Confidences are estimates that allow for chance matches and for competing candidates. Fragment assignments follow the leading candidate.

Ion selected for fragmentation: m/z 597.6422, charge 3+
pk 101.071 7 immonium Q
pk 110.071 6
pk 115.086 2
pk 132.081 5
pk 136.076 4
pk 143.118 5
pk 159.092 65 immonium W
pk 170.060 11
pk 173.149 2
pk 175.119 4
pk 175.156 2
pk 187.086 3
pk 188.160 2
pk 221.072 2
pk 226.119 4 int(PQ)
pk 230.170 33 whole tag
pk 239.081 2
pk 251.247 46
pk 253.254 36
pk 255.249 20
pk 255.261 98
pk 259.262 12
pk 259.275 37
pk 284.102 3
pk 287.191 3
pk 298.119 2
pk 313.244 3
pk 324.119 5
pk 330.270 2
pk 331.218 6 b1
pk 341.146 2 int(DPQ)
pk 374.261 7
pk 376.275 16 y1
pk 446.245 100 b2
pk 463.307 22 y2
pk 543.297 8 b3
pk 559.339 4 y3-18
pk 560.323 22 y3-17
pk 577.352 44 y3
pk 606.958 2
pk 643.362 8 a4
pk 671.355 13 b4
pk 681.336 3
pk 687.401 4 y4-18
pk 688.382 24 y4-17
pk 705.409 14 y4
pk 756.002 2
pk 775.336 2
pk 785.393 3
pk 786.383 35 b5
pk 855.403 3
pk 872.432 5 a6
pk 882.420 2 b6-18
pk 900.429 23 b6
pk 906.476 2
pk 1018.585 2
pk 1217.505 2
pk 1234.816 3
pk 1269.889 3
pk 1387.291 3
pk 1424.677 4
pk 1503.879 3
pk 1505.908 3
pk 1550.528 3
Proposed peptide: (tmt)-TDPQDNWQNSK(tmt)
How sure: secure, 99%
Next best: none
Intensity explained: 55%; Order taken from the database: none

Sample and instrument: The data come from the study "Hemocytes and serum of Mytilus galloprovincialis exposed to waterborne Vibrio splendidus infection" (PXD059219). Taxon: Mytilus galloprovincialis. Experimental condition: run type: fraction series; material: hemocytes; tmt mix: 5 control and 5 Vibrio splendidus infected pools; fraction: high pH fraction 4. Digestion enzyme: trypsin. Mass spectrometer used: LTQ Orbitrap Elite.